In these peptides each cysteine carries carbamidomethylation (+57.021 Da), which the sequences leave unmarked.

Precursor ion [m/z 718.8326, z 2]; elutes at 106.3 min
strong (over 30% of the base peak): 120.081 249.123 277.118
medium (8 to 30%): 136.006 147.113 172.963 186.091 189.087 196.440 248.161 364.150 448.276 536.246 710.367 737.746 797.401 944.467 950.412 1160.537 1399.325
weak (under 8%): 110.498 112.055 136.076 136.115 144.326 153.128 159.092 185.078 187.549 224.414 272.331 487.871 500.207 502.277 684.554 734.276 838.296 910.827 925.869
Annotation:
* 120.081 = Imm-F
* 249.123 = a2
* 277.118 = b2
* 944.467 = y8
* 797.401 = y7
* 1160.537 = y10
* 448.276 = y4
* 147.113 = y1
* 710.367 = y6
* 364.150 = b3
* 248.161 = y2
Likeliest peptide: FESEFSFDSLTK
Est. probability: 99%
Other possibilities: none
Modified residues: none
Error: -0.1 ppm
Cleavages seen: 8 of 11
Observed mass: 1435.651 Da
Residues whose order the peaks leave open: F1-E2, F7-D8, S9-L10

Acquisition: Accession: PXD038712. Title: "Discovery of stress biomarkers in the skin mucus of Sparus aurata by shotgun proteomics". Sample from Sparus aurata. Recorded for this sample: material: skin mucus; treatment: hypoxia. Proteins were digested with trypsin. Which instrument? Q Exactive.